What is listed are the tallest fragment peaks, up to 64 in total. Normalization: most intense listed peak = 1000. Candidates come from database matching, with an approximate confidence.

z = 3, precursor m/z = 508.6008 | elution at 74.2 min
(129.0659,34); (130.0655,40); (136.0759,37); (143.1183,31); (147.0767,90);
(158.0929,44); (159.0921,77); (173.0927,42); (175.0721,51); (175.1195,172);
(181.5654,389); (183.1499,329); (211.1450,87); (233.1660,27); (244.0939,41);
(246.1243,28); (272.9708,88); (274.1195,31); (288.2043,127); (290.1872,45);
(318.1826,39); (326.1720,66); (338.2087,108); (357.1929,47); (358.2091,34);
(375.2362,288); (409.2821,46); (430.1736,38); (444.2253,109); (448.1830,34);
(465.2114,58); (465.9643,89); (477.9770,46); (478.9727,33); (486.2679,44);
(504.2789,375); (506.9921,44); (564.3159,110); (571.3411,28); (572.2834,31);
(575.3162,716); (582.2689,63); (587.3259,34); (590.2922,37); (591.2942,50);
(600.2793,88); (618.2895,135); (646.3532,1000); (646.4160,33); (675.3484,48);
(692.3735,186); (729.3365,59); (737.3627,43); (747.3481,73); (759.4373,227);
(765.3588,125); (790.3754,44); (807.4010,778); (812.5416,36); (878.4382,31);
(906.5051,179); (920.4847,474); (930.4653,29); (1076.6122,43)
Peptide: SSSWK[Acetyl]FLAAESLR (prob. 99%)
Mods: acetylation on K5; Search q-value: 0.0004; Protein: Fumarate reductase 1 (FRD1, P32614); Protein positions: 260-272; Neutral mass: 1522.781 Da; Residues whose order the peaks leave open: S3-W4
Fragment ions: 646.3532 (y6), 575.3162 (y5), 504.2789 (y4), 375.2362 (y3), 759.4373 (y7), 906.5051 (y8), 175.1195 (y1), 618.2895 (b5), 288.2043 (y2), 765.3588 (b6), 444.2253 (internal SWK[Acetyl]), 147.0767 (a2), 600.2793 (b5-H2O), 159.0921 (immonium W), 747.3481 (b6-H2O), 175.0721 (b2), 591.2942 (internal SWK[Acetyl]F), 675.3484 (b12^2+), 357.1929 (internal WK[Acetyl]), 290.1872 (internal K[Acetyl]F-CO), 486.2679 (y4-H2O), 158.0929 (y1-NH3), 1076.6122 (y9), 737.3627 (a6), 244.0939 (b3-H2O), 318.1826 (internal K[Acetyl]F), 430.1736 (b4-H2O), 590.2922 (a5), 358.2091 (y3-NH3), 448.1830 (b4), 143.1183 (immonium K(ac)), 274.1195 (internal SW), 878.4382 (b7), 246.1243 (internal SW-CO)

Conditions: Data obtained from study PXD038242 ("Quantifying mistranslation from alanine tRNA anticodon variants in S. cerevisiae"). Biological source: Saccharomyces cerevisiae. Sample conditions: material: cells; medium: medium lacking leucine and uracil. Proteins were digested with trypsin. The mass spectrometer used was Orbitrap Eclipse, with HCD as the fragmentation method.